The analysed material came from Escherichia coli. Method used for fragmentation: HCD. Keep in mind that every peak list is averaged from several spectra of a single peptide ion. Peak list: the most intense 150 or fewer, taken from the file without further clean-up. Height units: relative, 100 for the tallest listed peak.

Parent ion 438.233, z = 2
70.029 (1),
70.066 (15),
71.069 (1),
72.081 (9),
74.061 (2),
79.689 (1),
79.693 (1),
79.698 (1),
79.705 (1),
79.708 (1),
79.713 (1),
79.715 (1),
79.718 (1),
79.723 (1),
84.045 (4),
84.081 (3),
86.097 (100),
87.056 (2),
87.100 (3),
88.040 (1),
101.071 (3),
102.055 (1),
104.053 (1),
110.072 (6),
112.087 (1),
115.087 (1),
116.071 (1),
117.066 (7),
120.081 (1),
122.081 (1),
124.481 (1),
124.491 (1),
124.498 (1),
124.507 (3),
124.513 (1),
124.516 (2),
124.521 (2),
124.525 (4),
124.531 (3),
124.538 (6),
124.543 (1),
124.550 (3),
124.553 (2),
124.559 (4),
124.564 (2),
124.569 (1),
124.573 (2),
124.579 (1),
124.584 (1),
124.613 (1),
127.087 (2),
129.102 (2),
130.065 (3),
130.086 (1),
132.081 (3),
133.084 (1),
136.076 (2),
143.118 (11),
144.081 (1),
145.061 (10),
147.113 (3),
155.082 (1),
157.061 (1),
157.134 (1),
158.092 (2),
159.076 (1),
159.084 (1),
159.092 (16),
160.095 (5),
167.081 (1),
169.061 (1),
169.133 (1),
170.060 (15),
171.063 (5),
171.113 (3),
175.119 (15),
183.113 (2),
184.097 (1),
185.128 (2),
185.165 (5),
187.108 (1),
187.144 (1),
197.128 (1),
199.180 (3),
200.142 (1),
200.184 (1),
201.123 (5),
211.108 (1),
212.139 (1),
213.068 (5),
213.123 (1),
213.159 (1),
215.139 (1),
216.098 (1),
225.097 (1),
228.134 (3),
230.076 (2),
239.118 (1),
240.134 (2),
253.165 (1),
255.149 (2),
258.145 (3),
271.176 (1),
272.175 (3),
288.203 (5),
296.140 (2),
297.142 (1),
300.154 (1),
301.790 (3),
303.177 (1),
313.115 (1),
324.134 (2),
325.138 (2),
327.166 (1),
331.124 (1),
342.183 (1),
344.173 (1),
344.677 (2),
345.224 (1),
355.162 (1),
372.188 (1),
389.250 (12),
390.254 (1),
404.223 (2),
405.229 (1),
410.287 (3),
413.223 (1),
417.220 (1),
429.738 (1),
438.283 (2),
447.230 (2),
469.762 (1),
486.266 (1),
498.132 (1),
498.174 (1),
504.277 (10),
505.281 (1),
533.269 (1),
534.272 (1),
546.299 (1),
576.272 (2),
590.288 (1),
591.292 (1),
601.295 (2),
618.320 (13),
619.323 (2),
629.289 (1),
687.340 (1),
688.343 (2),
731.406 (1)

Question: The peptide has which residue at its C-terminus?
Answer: Arginine, R.

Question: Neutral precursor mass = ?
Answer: 874.451 Da; that is (m/z − 1.00728) times 2.

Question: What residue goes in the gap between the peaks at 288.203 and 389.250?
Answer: The peaks are 101.047 apart, matching threonine (T) with residue mass 101.048.

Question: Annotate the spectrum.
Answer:
* 86.097 = immonium L/I
* 175.119 = y1
* 618.320 = y5
* 389.250 = y3
* 143.118 = internal-GL-CO
* 504.277 = y4
* 145.061 = b2
* 117.066 = a2
* 288.203 = y2
* 171.113 = internal-GL
* 87.100 = immonium L/I 13C
* 258.145 = b3
* 228.134 = internal-LN
* 619.323 = y5 13C
* 87.056 = immonium N
* 158.092 = y1-NH3
* 240.134 = b3-H2O
* 601.295 = y5-NH3
* 74.061 = immonium T
* 230.076 = internal-ND
* 505.281 = y4 13C
* 88.040 = immonium D
* 390.254 = y3 13C
* 271.176 = y2-NH3
* 200.142 = internal-LN-CO
* 215.139 = internal-TI
* 112.087 = immonium R-NH3
* 486.266 = y4-H2O
* 372.188 = b4
* 331.124 = internal-NDT
* 187.144 = internal-TI-CO
* 731.406 = y6
* 197.128 = internal-TI-H2O
* 355.162 = b4-NH3
* 313.115 = internal-NDT-H2O

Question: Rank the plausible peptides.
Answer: SGLNDTIR, probability 99%

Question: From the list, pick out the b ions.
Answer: b2, b3 and b4.

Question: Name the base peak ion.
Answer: m/z 86.097 is identified as immonium L/I, representing the immonium ion of leucine or isoleucine.